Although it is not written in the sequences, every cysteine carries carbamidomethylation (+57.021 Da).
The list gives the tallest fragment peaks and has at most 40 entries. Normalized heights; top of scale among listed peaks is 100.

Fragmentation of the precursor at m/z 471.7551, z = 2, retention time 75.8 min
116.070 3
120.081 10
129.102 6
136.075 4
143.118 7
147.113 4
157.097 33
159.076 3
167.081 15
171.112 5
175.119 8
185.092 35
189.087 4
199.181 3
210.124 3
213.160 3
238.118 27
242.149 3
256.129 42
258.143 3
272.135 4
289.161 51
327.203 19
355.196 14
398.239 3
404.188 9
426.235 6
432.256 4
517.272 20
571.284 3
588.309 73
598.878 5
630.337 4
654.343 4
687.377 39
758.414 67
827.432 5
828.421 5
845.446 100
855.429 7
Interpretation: PSAVALDNR (almost certain)
Modifications: none | Bond coverage: 8 of 8 | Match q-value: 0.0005 | Observed mass: 941.496 Da | Cleavage: one end was not made by the enzyme | Residues whose order the peaks leave open: none
Fragment matches: 143.118 -> internal AV-CO, 157.097 -> a2, 159.076 -> internal SA, 167.081 -> b2-H2O, 171.112 -> internal AV, 175.119 -> y1, 185.092 -> b2, 238.118 -> b3-H2O, 242.149 -> internal AVA, 256.129 -> b3, 258.143 -> internal SAV, 272.135 -> y2-NH3, 289.161 -> y2, 327.203 -> a4, 355.196 -> b4, 398.239 -> a5, 404.188 -> y3, 426.235 -> b5, 517.272 -> y4, 571.284 -> y5-NH3, 588.309 -> y5, 654.343 -> b7, 687.377 -> y6, 758.414 -> y7, 827.432 -> y8-H2O, 828.421 -> y8-NH3, 845.446 -> y8

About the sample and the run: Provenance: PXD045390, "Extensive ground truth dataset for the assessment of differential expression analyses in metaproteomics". The protein sample was treated with trypsin for digestion. Instrument: Orbitrap Exploris 480 (fragmentation by HCD).